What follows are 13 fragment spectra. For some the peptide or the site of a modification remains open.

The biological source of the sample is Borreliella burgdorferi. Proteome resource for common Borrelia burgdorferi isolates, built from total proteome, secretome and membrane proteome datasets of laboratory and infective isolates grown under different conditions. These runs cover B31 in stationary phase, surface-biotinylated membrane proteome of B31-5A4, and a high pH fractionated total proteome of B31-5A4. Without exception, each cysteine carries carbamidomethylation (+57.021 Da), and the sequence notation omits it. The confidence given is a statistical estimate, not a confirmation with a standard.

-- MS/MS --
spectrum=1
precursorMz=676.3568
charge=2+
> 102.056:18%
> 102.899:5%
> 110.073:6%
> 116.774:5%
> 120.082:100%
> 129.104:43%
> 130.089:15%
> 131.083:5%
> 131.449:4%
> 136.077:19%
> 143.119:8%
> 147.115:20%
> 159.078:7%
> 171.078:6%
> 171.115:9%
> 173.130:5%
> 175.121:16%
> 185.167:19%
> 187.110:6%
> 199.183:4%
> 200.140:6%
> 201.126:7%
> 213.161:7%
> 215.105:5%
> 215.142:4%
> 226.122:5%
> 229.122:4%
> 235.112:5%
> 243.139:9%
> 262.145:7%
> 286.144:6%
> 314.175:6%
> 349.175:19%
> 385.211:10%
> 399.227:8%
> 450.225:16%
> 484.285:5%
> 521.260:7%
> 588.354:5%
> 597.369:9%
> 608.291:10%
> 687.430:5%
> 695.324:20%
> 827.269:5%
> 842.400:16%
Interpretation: not identified

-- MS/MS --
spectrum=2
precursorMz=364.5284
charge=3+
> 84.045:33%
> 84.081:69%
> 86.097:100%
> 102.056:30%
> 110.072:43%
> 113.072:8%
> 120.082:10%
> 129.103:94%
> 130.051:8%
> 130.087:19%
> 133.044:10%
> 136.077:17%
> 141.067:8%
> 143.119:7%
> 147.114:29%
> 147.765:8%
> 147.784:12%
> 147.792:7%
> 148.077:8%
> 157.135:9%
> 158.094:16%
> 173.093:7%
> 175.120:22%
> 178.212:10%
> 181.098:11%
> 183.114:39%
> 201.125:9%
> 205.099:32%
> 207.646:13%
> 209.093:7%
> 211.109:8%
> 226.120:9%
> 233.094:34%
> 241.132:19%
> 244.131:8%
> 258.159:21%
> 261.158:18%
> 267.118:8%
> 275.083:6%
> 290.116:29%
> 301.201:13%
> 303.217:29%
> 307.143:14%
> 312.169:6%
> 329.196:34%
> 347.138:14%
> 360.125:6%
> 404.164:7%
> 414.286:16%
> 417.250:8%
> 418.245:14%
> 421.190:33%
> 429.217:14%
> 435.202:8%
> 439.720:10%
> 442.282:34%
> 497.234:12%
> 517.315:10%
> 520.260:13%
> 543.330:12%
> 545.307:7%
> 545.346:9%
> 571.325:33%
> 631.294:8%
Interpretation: TRALEVCNK via the M+1 peak (99%)
Peak labels: 84.045 imm E-H2O; 84.081 imm K-NH3; 86.097 imm L/I; 102.056 imm E; 129.103 y1-H2O; 130.087 y1-NH3; 133.044 imm C(cam); 147.114 y1; 241.132 b2-NH3; 244.131 y2-NH3; 258.159 b2; 261.158 y2; 301.201 a3; 312.169 b3-NH3; 329.196 b3; 404.164 y3-NH3; 414.286 a4; 421.190 y3; 442.282 b4; 520.260 y4; 543.330 a5; 571.325 b5; 631.294 y5-H2O

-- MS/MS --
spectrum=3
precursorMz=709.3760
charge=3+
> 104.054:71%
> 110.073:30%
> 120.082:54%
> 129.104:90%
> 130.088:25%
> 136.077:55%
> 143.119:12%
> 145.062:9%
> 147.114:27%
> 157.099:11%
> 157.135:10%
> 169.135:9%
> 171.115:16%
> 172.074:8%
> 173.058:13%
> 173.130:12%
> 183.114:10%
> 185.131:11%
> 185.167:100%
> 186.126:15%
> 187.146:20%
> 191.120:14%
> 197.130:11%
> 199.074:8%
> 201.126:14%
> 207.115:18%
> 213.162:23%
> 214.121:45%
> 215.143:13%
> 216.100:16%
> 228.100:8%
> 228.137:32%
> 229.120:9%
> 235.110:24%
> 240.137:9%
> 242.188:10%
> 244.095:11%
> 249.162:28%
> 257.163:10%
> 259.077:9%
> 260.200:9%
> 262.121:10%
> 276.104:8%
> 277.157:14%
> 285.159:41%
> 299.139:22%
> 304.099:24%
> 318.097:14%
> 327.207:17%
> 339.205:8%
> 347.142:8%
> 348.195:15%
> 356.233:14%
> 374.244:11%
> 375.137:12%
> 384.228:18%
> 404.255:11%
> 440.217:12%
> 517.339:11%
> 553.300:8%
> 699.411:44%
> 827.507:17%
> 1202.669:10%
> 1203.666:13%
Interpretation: unknown

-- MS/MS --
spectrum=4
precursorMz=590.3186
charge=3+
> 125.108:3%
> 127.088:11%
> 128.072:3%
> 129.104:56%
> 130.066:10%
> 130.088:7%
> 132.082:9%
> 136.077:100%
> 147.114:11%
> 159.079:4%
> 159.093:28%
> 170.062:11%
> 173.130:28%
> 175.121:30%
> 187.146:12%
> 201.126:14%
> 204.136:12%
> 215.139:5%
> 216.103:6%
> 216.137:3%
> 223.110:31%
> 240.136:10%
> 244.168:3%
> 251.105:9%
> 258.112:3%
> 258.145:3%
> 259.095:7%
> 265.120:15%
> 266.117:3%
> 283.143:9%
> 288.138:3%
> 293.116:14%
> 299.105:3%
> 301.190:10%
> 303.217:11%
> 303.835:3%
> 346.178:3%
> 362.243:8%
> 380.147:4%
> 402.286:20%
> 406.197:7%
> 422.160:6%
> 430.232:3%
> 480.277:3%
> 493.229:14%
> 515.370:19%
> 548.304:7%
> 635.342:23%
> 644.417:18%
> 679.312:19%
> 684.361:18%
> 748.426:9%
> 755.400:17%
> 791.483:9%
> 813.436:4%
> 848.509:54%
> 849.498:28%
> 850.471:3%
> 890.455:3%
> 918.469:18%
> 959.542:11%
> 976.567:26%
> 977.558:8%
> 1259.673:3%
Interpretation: (ac)-LSYEEKQGFEIVKR via the M+1 peak (95%)
Peak labels: 136.077 imm Y; 175.121 y1; 215.139 a2; 303.217 y2; 380.147 internal SYE; 402.286 y3; 406.197 b3; 422.160 internal YEE; 480.277 y8-NH3 2+; 515.370 y4; 644.417 y5; 791.483 y6; 848.509 y7; 849.498 y7 isotope; 959.542 y8-NH3; 976.567 y8; 977.558 y8 isotope

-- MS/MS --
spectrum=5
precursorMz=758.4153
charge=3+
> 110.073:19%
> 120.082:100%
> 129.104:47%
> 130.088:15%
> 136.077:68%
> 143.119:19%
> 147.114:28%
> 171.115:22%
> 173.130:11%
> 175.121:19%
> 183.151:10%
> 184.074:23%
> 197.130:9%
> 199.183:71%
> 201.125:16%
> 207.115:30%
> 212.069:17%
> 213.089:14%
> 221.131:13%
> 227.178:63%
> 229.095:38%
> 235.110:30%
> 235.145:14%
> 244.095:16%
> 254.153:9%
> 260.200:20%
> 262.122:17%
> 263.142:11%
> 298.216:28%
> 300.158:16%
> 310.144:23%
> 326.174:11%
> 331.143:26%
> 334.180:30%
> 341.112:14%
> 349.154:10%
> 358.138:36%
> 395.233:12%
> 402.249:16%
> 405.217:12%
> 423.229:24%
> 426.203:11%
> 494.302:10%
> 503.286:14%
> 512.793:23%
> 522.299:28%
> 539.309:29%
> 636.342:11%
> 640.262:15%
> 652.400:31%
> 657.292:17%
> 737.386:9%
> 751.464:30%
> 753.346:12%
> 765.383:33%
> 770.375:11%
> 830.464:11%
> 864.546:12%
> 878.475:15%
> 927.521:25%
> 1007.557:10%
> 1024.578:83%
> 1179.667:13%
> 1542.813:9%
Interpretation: unidentified

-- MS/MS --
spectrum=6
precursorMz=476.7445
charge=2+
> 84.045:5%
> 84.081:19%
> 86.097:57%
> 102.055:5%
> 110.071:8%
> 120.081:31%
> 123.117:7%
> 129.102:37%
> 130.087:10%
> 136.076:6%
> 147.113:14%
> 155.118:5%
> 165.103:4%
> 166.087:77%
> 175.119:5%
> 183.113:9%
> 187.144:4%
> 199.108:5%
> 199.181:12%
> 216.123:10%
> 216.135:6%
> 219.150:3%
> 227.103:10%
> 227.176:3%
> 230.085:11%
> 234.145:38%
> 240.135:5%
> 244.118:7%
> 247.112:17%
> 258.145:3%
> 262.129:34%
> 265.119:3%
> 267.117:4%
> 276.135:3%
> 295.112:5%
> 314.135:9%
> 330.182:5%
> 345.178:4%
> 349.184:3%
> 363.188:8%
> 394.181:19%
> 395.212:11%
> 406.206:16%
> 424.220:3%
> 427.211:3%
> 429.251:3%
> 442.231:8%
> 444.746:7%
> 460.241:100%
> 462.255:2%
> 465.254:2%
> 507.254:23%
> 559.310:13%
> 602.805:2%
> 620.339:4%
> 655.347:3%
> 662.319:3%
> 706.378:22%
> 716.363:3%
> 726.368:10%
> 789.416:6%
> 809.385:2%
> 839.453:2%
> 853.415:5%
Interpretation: VM(ox)FVPESK (99%)
Peak labels: 84.045 imm E-H2O; 84.081 imm K-NH3; 102.055 imm E; 120.081 imm F; 129.102 y1-H2O; 130.087 y1-NH3; 147.113 y1; 183.113 b2-CH4SO; 216.135 y2-H2O; 234.145 y2; 247.112 b2; 314.135 internal PES; 330.182 b3-CH4SO; 345.178 y3-H2O; 363.188 y3; 394.181 b3; 395.212 y7-CH4SO 2+; 427.211 y7 2+; 429.251 b4-CH4SO; 442.231 y4-H2O; 444.746 precursor-CH4SO 2+; 460.241 y4; 559.310 y5; 655.347 b6-CH4SO; 706.378 y6; 789.416 y7-CH4SO; 853.415 y7

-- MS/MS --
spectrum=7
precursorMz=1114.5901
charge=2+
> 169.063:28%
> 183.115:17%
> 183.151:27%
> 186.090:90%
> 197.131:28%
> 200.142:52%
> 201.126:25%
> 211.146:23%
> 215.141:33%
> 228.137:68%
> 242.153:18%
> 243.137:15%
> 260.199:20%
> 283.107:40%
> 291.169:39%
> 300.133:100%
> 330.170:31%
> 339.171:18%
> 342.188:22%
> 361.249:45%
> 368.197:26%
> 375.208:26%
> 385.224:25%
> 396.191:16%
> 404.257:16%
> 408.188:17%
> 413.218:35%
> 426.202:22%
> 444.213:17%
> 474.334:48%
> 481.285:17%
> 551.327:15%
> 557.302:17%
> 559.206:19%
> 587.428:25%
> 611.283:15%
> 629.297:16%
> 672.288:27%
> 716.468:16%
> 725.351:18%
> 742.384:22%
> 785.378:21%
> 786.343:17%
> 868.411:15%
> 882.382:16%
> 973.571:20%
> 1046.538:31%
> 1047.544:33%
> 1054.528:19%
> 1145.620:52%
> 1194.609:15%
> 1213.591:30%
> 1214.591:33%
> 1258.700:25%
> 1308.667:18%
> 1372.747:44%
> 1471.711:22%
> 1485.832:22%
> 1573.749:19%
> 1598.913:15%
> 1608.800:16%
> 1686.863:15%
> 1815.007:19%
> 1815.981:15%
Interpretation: GQNISELINLGDQEEILTIK via the M+1 peak (90%)
Peak labels: 169.063 b2-NH3; 183.115 internal IS-H2O; 186.090 b2; 197.131 internal LT-H2O; 200.142 internal NI-CO; 201.126 internal IS; 215.141 internal LT; 228.137 internal NI; 243.137 internal EL; 260.199 y2; 283.107 b3-NH3; 300.133 b3; 330.170 internal ISE; 361.249 y3; 385.224 a4; 396.191 b4-NH3; 413.218 b4; 444.213 internal NISE; 474.334 y4; 611.283 b6-H2O; 629.297 b6; 716.468 y6; 725.351 b7-NH3; 742.384 b7; 973.571 y8; 1145.620 y10; 1258.700 y11; 1372.747 y12; 1485.832 y13; 1598.913 y14; 1815.007 y16

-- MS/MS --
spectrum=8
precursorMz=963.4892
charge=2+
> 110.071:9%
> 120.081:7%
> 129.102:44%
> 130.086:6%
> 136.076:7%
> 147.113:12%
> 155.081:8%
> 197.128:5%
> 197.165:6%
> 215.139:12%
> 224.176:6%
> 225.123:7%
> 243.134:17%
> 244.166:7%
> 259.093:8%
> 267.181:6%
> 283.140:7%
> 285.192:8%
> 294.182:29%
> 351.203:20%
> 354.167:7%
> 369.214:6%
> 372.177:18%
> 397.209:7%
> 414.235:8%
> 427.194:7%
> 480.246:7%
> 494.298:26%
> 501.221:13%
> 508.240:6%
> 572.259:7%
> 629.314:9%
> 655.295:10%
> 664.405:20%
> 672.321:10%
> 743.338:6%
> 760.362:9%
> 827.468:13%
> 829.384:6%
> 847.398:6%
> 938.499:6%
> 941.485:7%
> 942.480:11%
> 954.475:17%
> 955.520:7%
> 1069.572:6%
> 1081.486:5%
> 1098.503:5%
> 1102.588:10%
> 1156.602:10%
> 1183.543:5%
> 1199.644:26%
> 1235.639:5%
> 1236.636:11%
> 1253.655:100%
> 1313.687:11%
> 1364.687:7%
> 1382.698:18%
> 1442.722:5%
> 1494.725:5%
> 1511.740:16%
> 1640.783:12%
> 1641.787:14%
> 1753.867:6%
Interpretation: not identified

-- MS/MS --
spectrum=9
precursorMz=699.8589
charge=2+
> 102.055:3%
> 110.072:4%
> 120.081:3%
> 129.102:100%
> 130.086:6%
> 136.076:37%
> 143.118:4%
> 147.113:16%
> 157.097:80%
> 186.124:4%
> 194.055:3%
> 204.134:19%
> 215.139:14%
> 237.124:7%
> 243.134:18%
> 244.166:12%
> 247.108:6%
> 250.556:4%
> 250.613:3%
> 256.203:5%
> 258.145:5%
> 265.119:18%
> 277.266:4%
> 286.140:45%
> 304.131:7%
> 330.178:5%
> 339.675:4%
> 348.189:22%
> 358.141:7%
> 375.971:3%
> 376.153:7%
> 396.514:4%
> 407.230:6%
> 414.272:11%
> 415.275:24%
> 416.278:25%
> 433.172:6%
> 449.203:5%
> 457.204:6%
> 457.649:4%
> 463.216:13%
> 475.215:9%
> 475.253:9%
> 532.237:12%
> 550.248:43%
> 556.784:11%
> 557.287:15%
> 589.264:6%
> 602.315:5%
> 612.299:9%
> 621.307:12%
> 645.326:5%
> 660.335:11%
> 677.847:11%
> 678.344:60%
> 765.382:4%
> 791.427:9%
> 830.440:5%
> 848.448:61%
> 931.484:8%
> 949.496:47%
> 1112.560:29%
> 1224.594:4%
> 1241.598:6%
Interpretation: (ac)-LEYTGIKSDGSGK via the M+2 peak (99%)
Peak labels: 102.055 imm E; 129.102 y1-H2O; 130.086 y1-NH3; 136.076 imm Y; 147.113 y1; 186.124 y2-H2O; 204.134 y2; 237.124 internal YT-CO; 247.108 internal YT-H2O; 265.119 internal YT; 330.178 y4-H2O; 339.675 y7 2+; 348.189 y4; 463.216 y5; 475.253 y10 2+; 532.237 y6-H2O; 550.248 y6; 556.784 y11 2+; 557.287 y11 2+ isotope; 612.299 y12-H2O 2+; 621.307 y12 2+; 660.335 y7-H2O; 678.344 y7; 791.427 y8; 848.448 y9; 931.484 y10-H2O; 949.496 y10; 1112.560 y11; 1241.598 y12

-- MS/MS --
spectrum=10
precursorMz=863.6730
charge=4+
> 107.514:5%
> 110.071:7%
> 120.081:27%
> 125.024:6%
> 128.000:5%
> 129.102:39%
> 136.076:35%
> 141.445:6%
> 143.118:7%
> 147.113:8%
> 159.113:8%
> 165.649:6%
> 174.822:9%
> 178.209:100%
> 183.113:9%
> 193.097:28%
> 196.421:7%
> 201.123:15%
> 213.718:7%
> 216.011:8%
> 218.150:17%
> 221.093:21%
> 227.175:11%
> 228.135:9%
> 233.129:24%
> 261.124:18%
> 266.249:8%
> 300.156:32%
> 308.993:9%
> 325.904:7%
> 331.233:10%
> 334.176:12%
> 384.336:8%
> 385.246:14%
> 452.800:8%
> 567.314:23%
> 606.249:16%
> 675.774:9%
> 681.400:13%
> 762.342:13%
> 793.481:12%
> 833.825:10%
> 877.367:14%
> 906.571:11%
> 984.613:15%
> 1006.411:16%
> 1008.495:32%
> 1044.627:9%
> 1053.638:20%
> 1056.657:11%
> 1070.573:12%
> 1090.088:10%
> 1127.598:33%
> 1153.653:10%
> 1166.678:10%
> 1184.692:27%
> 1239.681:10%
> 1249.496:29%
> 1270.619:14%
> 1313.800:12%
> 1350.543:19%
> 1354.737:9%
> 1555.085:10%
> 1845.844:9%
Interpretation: no confident match

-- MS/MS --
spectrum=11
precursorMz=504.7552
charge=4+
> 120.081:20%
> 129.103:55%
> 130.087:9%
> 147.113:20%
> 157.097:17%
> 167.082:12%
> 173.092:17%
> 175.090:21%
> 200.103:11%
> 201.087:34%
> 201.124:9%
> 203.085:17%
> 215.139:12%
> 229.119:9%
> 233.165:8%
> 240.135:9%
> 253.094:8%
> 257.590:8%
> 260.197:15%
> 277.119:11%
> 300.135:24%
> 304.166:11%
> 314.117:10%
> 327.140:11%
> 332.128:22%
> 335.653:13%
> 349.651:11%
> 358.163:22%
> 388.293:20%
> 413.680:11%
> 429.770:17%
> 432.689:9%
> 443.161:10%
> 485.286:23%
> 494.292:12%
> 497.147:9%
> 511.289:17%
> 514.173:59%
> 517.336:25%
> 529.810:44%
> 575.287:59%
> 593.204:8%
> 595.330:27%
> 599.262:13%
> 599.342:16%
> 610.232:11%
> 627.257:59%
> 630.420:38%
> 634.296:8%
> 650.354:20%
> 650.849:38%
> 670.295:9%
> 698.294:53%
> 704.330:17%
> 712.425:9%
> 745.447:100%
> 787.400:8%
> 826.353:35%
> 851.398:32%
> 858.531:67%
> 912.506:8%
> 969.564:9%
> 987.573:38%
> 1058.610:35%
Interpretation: NM(ox)HDLAQMAEIDLEKIK via the M+1 peak (99%)
Peak labels: 129.103 y1-H2O; 130.087 y1-NH3; 147.113 y1; 173.092 internal AE-CO; 175.090 internal MA-CO; 200.103 internal AQ; 201.087 internal AE; 201.124 internal DL-CO; 203.085 internal MA; 229.119 internal DL; 253.094 internal HD; 257.590 b4 2+; 260.197 y2; 314.117 internal MAE-H2O; 332.128 internal MAE; 349.651 b6 2+; 358.163 internal EID; 388.293 y3; 413.680 b7 2+; 429.770 y7 2+; 485.286 y8-H2O 2+; 494.292 y8 2+; 497.147 b4-NH3; 514.173 b4; 517.336 y4; 529.810 y9 2+; 595.330 y10 2+; 599.262 a5; 610.232 b5-NH3; 627.257 b5; 630.420 y5; 634.296 b6-CH4SO; 650.354 y11-H2O 2+; 650.849 y11-NH3 2+; 670.295 a6; 698.294 b6; 745.447 y6; 826.353 b7; 858.531 y7; 969.564 y8-H2O; 987.573 y8; 1058.610 y9

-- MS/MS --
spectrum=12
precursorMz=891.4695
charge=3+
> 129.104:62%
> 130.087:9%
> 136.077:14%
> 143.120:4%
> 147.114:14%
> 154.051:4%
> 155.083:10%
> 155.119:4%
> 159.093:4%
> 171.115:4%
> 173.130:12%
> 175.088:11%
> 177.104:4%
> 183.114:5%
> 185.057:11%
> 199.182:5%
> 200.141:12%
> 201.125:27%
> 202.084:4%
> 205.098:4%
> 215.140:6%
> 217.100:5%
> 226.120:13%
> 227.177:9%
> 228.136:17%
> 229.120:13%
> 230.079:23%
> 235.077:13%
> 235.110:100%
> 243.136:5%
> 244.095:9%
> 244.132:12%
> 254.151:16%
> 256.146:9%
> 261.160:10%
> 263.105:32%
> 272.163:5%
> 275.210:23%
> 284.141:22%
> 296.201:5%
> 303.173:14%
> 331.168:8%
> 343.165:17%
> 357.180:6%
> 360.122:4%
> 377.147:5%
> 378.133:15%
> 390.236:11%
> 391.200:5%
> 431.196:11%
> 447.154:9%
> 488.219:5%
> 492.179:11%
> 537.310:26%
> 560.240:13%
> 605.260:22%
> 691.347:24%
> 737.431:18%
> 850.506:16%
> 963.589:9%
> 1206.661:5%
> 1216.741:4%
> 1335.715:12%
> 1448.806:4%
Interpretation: DFDNLLTGISM(ox)IENEILSIFDKK via the M+1 peak (99%)
Peak labels: 129.104 y1-H2O; 130.087 y1-NH3; 147.114 y1; 235.110 a2; 254.151 internal LTG-H2O; 263.105 b2; 272.163 internal LTG; 275.210 y2; 343.165 internal DNL; 357.180 internal IEN; 360.122 b3-H2O; 377.147 internal FDN; 378.133 b3; 390.236 y3; 391.200 internal FDK; 492.179 b4; 537.310 y4; 605.260 b5; 737.431 y6; 850.506 y7; 963.589 y8; 1206.661 y10; 1335.715 y11; 1448.806 y12

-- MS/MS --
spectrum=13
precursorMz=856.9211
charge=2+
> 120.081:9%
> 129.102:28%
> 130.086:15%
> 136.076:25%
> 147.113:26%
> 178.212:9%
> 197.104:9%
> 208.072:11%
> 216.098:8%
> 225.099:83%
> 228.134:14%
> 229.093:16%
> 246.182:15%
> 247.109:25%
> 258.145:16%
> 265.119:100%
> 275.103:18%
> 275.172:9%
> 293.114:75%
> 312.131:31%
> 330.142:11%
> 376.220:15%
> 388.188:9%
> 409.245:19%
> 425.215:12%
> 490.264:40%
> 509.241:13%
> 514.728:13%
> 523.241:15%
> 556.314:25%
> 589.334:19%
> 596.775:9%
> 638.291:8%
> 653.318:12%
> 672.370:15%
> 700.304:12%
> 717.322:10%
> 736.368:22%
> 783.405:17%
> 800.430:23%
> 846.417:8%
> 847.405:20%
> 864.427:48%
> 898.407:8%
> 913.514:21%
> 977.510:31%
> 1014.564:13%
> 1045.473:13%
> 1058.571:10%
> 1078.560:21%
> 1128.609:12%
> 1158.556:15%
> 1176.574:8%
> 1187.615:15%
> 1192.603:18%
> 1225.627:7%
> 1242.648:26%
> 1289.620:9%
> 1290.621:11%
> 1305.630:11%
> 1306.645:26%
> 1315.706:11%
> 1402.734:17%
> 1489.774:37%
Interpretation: EYINNTIQM(ox)VNTQK via the M+1 peak (99%)
Peak labels: 129.102 y1-H2O; 130.086 y1-NH3; 136.076 imm Y; 147.113 y1; 216.098 internal NT; 228.134 internal IN; 229.093 internal NN; 247.109 internal M(ox)V; 258.145 y2-NH3; 265.119 a2; 275.103 b2-H2O; 275.172 y2; 293.114 b2; 312.131 internal NNT-H2O; 330.142 internal NNT; 376.220 y3; 388.188 b3-H2O; 490.264 y4; 589.334 y5; 672.370 y6-CH4SO; 717.322 b6-H2O; 736.368 y6; 800.430 y7-CH4SO; 846.417 y7-H2O; 864.427 y7; 913.514 y8-CH4SO; 977.510 y8; 1014.564 y9-CH4SO; 1078.560 y9; 1128.609 y10-CH4SO; 1192.603 y10; 1242.648 y11-CH4SO; 1289.620 y11-NH3; 1290.621 y11-NH3 isotope; 1306.645 y11